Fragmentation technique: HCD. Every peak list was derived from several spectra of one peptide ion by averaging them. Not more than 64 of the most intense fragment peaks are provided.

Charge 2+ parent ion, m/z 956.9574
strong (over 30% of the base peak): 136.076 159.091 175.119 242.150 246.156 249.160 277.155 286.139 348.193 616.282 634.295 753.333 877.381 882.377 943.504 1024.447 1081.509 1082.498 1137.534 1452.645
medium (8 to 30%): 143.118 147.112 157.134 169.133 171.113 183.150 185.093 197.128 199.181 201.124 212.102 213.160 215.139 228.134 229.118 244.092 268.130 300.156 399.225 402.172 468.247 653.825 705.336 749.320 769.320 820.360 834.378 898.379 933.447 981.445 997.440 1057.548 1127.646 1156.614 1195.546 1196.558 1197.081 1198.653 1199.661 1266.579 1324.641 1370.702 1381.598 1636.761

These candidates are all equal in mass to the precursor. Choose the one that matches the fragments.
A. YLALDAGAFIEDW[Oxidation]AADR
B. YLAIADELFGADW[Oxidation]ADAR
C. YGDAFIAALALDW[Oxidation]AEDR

Option B, YLAIADELFGADW[Oxidation]ADAR.

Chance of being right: 99%
Explained peaks:
175.119 y1
246.156 y2
634.295 y5
749.320 y6
820.360 y7
877.381 y8
1024.447 y9
1137.534 y10
1266.579 y11
1381.598 y12
1452.645 y13
1636.761 y15
277.155 b2
348.193 b3
616.282 y5-H2O
249.160 a2
244.092 internal GAD
300.156 internal IAD
136.076 immonium Y
159.091 immonium W